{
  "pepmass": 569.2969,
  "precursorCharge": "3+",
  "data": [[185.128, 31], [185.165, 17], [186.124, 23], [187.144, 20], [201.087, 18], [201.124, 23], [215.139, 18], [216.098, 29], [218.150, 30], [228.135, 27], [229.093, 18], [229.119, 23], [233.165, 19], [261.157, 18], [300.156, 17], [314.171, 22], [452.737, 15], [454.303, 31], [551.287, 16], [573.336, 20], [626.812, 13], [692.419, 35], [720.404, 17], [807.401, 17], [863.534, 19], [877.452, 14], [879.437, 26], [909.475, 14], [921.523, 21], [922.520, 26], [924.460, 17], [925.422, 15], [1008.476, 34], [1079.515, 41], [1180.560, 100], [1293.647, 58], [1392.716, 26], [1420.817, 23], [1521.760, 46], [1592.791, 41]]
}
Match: LAEVITAEADGRFDAK (0.99)
Modifications: none
Elemental formula: C74H120N20O26
Monoisotopic mass: 1704.8683 Da
Error: +0.4 ppm
Cleavages seen: 9 of 15
Precursor neutral mass: 1704.869 Da
Order taken from the database: A9-D14, A15-K16
Matched peaks:
- y2 +AK, 218.15
- y8, 879.44
- y9 +E, 1008.48
- y10 +A, 1079.52
- y11 +T, 1180.56
- y12 +I, 1293.65
- y13 +V, 1392.72
- y14 +E, 1521.76
- y15 +A, 1592.79
- b2 +LA, 185.13
- b3 +E, 314.17
- y2-NH3, 201.12
- int. IT-CO, 187.14
- int. AE, 201.09
- int. IT, 215.14
- int. EV, 229.12
- int. AEV, 300.16

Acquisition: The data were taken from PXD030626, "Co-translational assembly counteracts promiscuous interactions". The sample was obtained from Saccharomyces cerevisiae. The study asks whether structural motifs in yeast nucleoporins drive co-translational assembly of nuclear pore subcomplexes. Quantitative mass spectrometry of StrepII-tagged Nsp1 pull-downs compared complex composition between Nup57 wild-type and Nup57 mutant strains (alpha-beta domain deletion and CCS1 chimeras with Nup82). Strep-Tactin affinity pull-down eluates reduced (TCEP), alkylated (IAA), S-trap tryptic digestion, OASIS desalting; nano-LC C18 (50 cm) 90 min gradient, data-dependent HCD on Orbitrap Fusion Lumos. Sample details: material: affinity pull-down eluate. Protease for the digest: trypsin. Acquisition instrument: Orbitrap Fusion Lumos. Note that fragments of known charge are reported as if singly charged.